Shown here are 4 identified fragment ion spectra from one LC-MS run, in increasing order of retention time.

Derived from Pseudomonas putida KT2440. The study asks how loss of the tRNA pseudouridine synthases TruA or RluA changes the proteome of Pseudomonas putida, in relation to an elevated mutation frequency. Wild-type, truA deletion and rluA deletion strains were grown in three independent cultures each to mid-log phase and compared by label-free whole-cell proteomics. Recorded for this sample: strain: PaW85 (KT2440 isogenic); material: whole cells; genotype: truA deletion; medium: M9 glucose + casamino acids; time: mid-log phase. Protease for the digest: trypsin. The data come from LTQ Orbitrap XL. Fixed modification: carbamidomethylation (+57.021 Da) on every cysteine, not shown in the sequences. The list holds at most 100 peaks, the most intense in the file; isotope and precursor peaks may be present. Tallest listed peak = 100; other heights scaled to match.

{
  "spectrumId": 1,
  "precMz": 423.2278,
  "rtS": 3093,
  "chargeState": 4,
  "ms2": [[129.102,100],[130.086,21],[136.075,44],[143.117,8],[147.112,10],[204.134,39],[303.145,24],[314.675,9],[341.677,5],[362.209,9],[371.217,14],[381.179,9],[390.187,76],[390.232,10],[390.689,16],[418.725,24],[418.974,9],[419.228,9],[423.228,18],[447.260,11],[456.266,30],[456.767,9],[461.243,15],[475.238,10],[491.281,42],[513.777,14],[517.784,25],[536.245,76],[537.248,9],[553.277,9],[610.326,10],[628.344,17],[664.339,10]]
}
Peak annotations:
| m/z | ion |
|---|---|
| 129.10 | y(1)-H2O |
| 130.09 | y(1)-NH3 |
| 136.08 | imm Y |
| 147.11 | y(1) |
| 204.13 | y(2) |
| 303.15 | b(2)-NH3 |
| 314.68 | y(6) 2+ |
| 362.21 | y(7)-H2O 2+ |
| 371.22 | y(7) 2+ |
| 381.18 | b(6)-H2O 2+ |
| 390.19 | b(6) 2+ |
| 390.23 | y(4) |
| 390.69 | b(6) 2+ M+1 |
| 418.73 | precursor-H2O 4+ |
| 418.97 | precursor-NH3 4+ |
| 419.23 | precursor-NH3 4+ M+1 |
| 423.23 | precursor 4+ |
| 447.26 | y(9)-H2O 2+ |
| 456.27 | y(9) 2+ |
| 456.77 | y(9) 2+ M+1 |
| 475.24 | b(8) 2+ |
| 491.28 | y(5) |
| 513.78 | y(10) 2+ |
| 536.25 | b(4) |
| 537.25 | b(4) M+1 |
| 610.33 | y(6)-H2O |
| 628.34 | y(6) |
| 664.34 | b(5) |
Best hit: YRTDKN[Deamidated]GIIHTSVGK, probability 0.99

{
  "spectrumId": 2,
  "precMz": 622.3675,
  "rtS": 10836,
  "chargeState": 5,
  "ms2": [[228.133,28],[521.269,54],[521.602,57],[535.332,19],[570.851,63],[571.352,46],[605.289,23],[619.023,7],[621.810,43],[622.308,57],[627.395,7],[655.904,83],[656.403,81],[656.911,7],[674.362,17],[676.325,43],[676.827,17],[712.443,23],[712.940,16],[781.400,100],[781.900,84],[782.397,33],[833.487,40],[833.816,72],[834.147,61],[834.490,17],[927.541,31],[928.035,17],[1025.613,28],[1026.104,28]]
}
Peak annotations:
| m/z | ion |
|---|---|
| 228.13 | b(3) |
| 535.33 | y(10) 2+ |
| 570.85 | y(11) 2+ |
| 571.35 | y(11) 2+ M+1 |
| 627.40 | y(12) 2+ |
| 655.90 | y(13) 2+ |
| 656.40 | y(13) 2+ M+1 |
| 712.44 | y(14) 2+ |
| 712.94 | y(14) 2+ M+1 |
| 833.49 | y(24) 3+ |
| 833.82 | y(24) 3+ M+1 |
| 834.15 | y(24) 3+ M+2 |
| 927.54 | y(18) 2+ |
| 1025.61 | y(20) 2+ |
Best hit: AVGLGPLPTLHPVPGFELGIASAGIKRPGRK at M+2, probability 0.90

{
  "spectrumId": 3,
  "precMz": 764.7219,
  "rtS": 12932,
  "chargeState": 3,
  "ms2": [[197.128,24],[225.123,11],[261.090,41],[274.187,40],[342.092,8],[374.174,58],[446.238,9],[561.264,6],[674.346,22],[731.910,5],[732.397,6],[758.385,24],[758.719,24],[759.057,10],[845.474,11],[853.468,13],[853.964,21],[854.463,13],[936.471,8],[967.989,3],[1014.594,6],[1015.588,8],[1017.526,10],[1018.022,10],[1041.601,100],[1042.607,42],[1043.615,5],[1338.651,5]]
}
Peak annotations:
| m/z | ion |
|---|---|
| 274.19 | y(2) |
| 446.24 | y(4) |
| 561.26 | y(5) |
| 674.35 | y(6) |
| 758.39 | precursor-H2O 3+ |
| 758.72 | precursor-H2O 3+ M+1 |
| 759.06 | precursor-H2O 3+ M+2 |
| 936.47 | y(8) |
| 967.99 | y(17) 2+ |
| 1017.53 | y(18) 2+ |
| 1018.02 | y(18) 2+ M+1 |
| 1338.65 | b(12)-NH3 |
Best hit: QEVDTLDRLAVDYVLDGDVR at M+1, probability 0.90

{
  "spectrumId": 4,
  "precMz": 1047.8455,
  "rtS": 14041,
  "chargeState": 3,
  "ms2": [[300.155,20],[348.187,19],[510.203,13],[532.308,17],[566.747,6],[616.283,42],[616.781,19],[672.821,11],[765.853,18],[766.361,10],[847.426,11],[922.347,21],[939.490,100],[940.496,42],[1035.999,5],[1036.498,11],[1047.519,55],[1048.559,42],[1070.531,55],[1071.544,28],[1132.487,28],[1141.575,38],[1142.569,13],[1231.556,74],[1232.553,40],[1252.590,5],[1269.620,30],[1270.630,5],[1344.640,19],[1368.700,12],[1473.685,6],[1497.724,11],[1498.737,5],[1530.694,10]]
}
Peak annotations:
| m/z | ion |
|---|---|
| 300.16 | int. LEG |
| 348.19 | y(3) |
| 510.20 | b(9) 2+ |
| 532.31 | y(5) |
| 566.75 | b(10) 2+ |
| 616.28 | b(11) 2+ |
| 616.78 | b(11) 2+ M+1 |
| 672.82 | b(12) 2+ |
| 765.85 | b(14) 2+ |
| 766.36 | b(14) 2+ M+1 |
| 922.35 | b(8) |
| 939.49 | y(8) |
| 940.50 | y(8) M+1 |
| 1036.00 | b(19) 2+ |
| 1036.50 | b(19) 2+ M+1 |
| 1070.53 | y(9) |
| 1132.49 | b(10) |
| 1141.58 | y(10) |
| 1142.57 | y(10) M+1 |
| 1231.56 | b(11) |
| 1232.55 | b(11) M+1 |
| 1252.59 | y(11)-NH3 |
| 1269.62 | y(11) |
| 1270.63 | y(11) M+1 |
| 1344.64 | b(12) |
| 1368.70 | y(12) |
| 1473.69 | b(13) |
| 1497.72 | y(13) |
| 1498.74 | y(13) M+1 |
| 1530.69 | b(14) |
Best hit: HPDAQEDEPLVLEGIEVQAMPFYAINSK at M+1, probability 0.99